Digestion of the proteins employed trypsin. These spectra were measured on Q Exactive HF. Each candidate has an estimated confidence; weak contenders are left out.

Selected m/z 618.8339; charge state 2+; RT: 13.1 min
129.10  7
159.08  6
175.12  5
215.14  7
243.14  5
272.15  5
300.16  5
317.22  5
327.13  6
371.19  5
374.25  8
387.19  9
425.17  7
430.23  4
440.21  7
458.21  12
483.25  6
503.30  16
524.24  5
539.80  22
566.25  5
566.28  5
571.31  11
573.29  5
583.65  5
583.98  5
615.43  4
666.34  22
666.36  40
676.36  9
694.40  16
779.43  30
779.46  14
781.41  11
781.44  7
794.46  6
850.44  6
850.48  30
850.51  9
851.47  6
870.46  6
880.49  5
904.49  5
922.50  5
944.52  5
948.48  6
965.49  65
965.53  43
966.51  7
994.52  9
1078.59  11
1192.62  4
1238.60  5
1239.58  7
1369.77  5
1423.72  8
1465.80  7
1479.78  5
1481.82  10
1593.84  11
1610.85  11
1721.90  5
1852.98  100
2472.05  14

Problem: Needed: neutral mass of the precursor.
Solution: (m/z − 1.00728) × 2 = 1235.653 Da.

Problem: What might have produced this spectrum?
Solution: SAIDALYEAKR
Est. probability: 99%
Other contenders: none found

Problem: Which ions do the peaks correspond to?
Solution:
159.08 → b2
175.12 → y1
300.16 → int AID
371.19 → int AIDA
374.25 → y3
387.19 → b4
440.21 → b5-H2O
483.25 → y8^2
503.30 → y4
539.80 → y9^2
571.31 → b6
666.36 → y5
779.43 → y6
850.48 → y7
948.48 → y8-NH3
965.49 → y8
1078.59 → y9